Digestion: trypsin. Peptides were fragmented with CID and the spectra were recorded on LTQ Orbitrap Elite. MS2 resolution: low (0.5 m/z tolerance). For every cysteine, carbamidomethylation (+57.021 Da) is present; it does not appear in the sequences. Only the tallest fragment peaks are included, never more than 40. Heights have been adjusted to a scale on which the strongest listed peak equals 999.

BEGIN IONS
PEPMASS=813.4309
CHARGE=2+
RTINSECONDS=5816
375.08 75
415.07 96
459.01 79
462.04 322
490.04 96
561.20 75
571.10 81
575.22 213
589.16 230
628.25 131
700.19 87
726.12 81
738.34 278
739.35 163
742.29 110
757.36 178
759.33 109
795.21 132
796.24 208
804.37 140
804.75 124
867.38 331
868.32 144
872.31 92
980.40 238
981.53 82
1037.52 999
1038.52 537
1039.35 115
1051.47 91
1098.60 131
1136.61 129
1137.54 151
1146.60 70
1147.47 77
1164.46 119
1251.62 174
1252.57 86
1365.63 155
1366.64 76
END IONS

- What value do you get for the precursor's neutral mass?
  Taking the proton mass 1.00728 off the m/z and then multiplying by 2 gives 1624.847 Da.

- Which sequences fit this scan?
    FLNDVGLEYLSLSR (confident)

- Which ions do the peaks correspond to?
  462.04: y4; 490.04: b4; 561.20: a5; 571.10: b5-H2O; 575.22: y5; 589.16: b5; 628.25: b6-H2O; 738.34: y6; 739.35: y6 M+1; 742.29: b7-NH3; 759.33: b7; 804.37: precursor-H2O²⁺; 867.38: y7; 868.32: y7 M+1; 980.40: y8; 981.53: y8 M+1; 1037.52: y9; 1038.52: y9 M+1; 1051.47: b9; 1136.61: y10; 1146.60: b10-H2O; 1147.47: b10-NH3; 1164.46: b10; 1251.62: y11 or b11; 1365.63: y12; 1366.64: y12 M+1

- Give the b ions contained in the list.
  b4, b5, b7, b9 and b10.

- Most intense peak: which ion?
  m/z 1037.52, ion y9, the last 9 residues (GLEYLSLSR), charge 1+.